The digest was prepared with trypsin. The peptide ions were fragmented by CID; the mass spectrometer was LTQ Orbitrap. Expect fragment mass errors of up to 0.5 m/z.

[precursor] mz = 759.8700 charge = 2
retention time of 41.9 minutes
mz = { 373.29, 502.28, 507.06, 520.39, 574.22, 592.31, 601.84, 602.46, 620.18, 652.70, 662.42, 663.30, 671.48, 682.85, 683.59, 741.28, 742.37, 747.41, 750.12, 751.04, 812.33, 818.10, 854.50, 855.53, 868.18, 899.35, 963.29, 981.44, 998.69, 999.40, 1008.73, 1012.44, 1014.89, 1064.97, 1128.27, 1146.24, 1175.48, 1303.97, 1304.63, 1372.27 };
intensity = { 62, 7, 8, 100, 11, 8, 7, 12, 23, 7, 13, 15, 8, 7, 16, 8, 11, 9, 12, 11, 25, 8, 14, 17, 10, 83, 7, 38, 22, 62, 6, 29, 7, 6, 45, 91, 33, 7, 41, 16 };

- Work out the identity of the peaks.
  373.29 y3 +PEK, 520.39 y4 +F, 812.33 y6 +EY, 899.35 y7 +S, 1012.44 y8 +L, 1175.48 y9 +Y, 1304.63 y10 +E, 652.70 y10++, 507.06 b4, 620.18 b5 +L, 999.40 b8 +SEY, 1146.24 b9 +F, 502.28 y4-H2O, 602.46 b5-H2O, 981.44 b8-H2O, 592.31 a5

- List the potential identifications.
  TLEYLSEYFPEK (confident)

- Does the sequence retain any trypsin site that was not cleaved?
  No site was missed.